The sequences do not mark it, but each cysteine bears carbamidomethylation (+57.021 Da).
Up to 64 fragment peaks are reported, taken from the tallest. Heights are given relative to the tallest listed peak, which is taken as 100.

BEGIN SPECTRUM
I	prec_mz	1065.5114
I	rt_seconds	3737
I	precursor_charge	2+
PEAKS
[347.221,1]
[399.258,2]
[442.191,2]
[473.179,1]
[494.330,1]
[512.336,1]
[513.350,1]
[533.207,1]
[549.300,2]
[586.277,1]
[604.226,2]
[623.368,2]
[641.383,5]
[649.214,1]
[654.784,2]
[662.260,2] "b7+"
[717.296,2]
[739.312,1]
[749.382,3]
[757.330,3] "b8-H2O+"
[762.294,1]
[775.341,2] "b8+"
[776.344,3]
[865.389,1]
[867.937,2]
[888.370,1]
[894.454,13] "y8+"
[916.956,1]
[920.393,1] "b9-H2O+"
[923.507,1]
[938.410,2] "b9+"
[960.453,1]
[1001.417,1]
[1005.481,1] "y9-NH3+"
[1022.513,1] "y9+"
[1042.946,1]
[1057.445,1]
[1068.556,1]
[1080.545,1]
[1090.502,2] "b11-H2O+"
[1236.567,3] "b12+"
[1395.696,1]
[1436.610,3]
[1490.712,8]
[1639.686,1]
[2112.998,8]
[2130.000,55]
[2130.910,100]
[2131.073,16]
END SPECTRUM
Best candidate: GDAESTTIYGLQPGTEYTVK
Confidence in the match: probable
Error: -3.8 ppm; Explained intensity: 11%; Bond coverage: 5 of 19; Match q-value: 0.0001; Observed mass: 2129.008 Da

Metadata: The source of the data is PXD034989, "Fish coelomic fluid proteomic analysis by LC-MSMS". Digested with trypsin. What were the spectra measured on? timsTOF Pro.